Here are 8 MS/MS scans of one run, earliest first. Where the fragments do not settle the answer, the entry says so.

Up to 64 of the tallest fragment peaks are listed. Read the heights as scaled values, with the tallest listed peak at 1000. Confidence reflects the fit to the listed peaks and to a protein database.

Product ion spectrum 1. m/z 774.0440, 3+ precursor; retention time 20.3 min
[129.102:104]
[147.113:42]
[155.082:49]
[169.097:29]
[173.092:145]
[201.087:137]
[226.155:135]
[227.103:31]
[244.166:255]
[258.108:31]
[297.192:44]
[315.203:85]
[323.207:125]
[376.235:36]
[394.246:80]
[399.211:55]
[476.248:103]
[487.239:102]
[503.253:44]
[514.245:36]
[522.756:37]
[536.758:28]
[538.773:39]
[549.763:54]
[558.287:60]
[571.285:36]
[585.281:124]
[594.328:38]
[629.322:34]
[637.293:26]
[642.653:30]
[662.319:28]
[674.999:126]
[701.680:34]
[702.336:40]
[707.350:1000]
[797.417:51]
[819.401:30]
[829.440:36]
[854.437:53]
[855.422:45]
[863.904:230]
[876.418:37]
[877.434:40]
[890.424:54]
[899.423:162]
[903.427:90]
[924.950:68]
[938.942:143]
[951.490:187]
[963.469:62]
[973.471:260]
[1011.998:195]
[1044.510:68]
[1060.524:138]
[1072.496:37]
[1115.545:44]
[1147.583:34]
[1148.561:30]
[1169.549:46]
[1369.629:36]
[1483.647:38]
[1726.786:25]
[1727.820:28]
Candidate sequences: no confident match

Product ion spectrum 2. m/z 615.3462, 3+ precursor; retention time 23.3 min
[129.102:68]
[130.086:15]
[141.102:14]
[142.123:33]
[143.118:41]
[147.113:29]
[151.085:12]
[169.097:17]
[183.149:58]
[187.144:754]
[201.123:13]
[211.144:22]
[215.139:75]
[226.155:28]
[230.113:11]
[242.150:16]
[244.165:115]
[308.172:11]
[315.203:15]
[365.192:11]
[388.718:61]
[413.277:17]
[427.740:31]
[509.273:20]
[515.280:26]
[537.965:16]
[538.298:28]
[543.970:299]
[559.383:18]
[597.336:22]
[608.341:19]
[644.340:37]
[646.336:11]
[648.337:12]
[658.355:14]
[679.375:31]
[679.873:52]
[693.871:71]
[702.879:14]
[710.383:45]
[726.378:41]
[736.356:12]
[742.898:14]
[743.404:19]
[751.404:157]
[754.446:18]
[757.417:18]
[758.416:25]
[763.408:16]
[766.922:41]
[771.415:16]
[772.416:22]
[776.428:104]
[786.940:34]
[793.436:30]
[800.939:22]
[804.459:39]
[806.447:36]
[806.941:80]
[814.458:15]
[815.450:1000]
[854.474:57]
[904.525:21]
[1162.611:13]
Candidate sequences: no peptide assigned

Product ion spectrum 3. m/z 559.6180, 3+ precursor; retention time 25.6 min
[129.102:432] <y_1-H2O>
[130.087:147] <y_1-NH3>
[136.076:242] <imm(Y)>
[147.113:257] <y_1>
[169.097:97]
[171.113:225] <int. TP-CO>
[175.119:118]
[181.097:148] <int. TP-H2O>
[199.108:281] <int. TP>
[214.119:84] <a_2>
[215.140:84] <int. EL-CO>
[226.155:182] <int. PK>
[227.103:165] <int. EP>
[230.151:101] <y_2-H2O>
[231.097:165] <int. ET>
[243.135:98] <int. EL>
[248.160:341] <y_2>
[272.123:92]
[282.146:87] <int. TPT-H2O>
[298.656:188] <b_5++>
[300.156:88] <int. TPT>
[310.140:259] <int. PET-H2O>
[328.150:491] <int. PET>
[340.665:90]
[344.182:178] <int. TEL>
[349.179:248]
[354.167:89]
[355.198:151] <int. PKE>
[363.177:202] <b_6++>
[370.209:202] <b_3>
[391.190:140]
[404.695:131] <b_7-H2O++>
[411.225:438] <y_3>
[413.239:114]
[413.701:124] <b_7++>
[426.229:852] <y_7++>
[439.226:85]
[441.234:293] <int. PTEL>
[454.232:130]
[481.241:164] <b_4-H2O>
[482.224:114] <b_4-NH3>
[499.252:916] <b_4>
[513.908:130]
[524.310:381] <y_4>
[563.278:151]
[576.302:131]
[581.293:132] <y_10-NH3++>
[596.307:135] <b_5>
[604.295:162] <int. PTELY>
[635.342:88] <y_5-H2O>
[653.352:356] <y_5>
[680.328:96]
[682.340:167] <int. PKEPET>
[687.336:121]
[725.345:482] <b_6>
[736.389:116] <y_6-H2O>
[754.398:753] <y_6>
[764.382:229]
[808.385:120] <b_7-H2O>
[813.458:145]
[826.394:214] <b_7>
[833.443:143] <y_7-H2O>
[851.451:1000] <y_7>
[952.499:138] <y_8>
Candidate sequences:
* [+57.0215]-SPKEPETPTELYTK - favoured

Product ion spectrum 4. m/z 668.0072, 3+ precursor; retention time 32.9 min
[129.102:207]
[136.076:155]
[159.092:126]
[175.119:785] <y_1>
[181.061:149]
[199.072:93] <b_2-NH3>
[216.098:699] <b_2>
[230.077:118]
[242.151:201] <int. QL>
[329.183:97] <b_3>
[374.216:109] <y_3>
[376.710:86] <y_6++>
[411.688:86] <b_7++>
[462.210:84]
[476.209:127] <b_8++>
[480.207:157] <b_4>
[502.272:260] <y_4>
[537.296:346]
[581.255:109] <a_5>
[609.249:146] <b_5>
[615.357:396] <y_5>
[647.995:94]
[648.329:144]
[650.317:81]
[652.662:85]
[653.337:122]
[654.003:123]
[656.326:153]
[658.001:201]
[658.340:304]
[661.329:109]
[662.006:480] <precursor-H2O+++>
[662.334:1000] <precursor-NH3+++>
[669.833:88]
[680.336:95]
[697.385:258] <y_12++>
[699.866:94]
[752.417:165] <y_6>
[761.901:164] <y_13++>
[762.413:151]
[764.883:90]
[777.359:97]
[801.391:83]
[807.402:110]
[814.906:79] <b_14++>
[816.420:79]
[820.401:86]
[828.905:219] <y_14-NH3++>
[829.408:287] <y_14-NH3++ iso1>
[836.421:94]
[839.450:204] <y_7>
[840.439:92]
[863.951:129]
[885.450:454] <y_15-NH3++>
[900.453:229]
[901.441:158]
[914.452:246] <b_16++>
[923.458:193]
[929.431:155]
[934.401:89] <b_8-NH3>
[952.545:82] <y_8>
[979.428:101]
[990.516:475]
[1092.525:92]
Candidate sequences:
* SQLEEGREVLSHLQAQR and a sodium ion in place of a proton (+21.982 Da), position not fixed by the fragments - probable

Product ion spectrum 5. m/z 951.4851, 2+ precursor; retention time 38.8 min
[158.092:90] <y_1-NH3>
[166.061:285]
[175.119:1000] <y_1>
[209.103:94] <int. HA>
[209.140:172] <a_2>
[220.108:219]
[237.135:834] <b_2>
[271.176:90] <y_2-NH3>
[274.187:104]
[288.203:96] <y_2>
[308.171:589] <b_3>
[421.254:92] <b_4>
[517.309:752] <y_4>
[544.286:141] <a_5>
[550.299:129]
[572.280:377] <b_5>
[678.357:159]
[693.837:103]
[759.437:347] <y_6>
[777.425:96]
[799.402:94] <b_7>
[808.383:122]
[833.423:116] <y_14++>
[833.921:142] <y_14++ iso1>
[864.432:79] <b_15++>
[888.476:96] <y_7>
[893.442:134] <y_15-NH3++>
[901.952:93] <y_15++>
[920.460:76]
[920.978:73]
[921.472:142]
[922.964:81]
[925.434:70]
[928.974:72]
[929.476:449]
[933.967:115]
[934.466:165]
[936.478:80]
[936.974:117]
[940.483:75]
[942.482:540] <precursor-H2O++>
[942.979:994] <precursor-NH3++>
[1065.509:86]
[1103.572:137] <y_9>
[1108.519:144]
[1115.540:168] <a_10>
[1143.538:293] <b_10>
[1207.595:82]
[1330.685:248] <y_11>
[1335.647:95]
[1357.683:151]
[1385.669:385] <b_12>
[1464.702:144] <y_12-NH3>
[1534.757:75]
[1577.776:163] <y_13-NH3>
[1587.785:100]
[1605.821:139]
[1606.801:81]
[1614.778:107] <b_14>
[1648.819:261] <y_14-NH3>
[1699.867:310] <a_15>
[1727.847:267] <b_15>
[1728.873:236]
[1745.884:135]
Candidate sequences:
* VHALEQVSQELETQLR with a sodium ion in place of a proton (+21.982 Da); the site is not settled - probable

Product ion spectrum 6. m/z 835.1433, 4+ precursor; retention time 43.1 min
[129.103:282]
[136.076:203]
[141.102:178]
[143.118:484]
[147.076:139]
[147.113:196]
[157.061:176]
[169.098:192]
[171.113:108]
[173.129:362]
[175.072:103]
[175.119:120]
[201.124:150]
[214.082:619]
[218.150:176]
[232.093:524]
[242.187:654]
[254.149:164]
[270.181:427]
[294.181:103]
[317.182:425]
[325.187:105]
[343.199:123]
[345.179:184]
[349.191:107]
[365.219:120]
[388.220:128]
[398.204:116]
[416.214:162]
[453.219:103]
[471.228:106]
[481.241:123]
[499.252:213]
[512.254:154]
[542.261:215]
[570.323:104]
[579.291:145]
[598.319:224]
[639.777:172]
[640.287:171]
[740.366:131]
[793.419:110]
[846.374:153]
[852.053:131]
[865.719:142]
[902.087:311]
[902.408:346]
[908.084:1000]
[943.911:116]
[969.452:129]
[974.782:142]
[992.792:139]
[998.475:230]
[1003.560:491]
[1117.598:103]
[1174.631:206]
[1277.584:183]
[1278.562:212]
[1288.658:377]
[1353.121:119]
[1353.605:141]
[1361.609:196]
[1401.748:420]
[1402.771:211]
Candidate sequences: none found

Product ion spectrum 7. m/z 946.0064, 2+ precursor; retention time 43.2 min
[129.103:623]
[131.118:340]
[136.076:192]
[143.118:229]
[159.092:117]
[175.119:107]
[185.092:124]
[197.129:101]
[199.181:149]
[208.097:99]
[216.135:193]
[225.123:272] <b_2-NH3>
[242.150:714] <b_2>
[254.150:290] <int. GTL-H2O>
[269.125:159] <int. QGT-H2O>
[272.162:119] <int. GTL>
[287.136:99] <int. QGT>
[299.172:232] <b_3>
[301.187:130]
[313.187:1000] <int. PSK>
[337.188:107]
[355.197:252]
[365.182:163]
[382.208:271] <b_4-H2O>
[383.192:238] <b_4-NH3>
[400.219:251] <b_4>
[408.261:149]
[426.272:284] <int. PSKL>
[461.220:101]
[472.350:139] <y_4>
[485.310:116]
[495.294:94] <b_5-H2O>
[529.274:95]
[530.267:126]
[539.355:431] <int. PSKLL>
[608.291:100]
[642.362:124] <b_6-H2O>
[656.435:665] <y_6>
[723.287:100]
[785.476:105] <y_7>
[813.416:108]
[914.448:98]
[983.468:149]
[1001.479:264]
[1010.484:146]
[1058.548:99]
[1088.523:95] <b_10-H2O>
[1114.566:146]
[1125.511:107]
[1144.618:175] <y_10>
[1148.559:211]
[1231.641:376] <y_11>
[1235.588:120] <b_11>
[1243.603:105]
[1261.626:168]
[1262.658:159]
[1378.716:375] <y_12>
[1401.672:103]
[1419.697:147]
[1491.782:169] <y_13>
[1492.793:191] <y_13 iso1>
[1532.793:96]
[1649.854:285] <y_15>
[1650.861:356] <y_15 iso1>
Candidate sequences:
* LQGTLFSTEEEPSKLLV - secure
Backbone bonds with an ion: 9 of 16
Cleavage: one end was not made by the enzyme
Stretches of unproven order: L1-Q2, T8-E10, P12-S13, K14-V17

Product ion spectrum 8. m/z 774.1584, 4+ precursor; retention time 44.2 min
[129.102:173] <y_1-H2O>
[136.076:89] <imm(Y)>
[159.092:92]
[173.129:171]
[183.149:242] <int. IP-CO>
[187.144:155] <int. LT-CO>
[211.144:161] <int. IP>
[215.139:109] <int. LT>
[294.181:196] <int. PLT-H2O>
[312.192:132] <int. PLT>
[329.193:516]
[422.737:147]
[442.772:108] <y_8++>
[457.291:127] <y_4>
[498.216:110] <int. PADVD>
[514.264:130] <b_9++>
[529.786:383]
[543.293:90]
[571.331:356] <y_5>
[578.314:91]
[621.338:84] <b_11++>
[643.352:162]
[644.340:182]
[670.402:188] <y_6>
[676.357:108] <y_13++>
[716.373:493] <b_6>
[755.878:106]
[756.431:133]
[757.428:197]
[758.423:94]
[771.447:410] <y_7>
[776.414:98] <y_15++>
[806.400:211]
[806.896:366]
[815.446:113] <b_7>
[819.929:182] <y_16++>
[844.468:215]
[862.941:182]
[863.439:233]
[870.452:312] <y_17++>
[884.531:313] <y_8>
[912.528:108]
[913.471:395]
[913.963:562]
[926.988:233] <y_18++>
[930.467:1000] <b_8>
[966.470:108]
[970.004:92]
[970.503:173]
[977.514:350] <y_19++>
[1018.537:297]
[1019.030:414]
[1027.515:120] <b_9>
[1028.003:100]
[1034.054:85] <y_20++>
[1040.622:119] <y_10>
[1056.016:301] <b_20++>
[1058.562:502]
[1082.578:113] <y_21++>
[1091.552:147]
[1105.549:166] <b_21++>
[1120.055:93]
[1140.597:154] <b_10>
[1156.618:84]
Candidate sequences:
* YRIPADVDPLTITSSLSSDGVLTVNGPRK plus a sodium ion in place of a proton (+21.982 Da), site not determined - probable

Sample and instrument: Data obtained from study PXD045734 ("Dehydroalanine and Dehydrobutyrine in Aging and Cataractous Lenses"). The sample analysed here came from Homo sapiens. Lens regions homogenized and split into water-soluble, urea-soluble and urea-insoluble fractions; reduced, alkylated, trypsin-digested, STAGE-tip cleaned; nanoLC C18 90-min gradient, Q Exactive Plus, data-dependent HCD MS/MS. Sample details: material: lens fiber cells; extract: urea-insoluble fraction. The digesting enzyme was trypsin. Tandem mass spectra were obtained by HCD.